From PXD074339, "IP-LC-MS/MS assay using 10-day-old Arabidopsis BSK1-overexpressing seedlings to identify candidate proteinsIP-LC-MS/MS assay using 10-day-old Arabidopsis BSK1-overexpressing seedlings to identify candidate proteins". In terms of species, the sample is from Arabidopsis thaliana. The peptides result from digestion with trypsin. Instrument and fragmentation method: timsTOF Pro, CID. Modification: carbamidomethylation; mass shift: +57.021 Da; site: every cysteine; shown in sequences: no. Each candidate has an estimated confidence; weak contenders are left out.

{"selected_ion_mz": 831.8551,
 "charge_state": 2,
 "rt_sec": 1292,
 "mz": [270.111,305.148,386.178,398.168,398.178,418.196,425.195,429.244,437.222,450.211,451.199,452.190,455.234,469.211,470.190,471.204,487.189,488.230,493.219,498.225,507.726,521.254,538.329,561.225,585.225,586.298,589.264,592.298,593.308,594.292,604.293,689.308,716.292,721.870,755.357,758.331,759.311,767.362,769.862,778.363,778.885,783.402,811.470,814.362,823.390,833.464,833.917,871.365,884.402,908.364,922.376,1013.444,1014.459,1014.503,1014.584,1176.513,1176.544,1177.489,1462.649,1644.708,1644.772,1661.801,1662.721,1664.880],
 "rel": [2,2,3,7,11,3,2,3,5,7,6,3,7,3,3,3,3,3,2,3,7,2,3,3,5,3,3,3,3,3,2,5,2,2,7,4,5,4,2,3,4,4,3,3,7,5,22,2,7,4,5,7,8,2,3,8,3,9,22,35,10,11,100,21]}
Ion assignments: {"y4": 455.234, "y5 +H": 592.298, "y6 +Y": 755.357, "y7 +E": 884.402, "y8 +E": 1013.444, "y9 +Y": 1176.513, "y12 +SQA": 1462.649, "b8": 908.364, "y4-H2O": 437.222, "y8-H2O^2": 498.225, "y13-H2O^2": 758.331, "b3-H2O": 270.111, "b4-H2O": 398.168, "b5-H2O": 469.211, "b5-NH3": 470.190, "precursor": 1662.721}
Interpretation: EASQAYEEYHEAVH
Confidence: 0.90
PTMs: none
Calculated mass: 1661.6958 Da
Precursor mass error: -0.1 ppm
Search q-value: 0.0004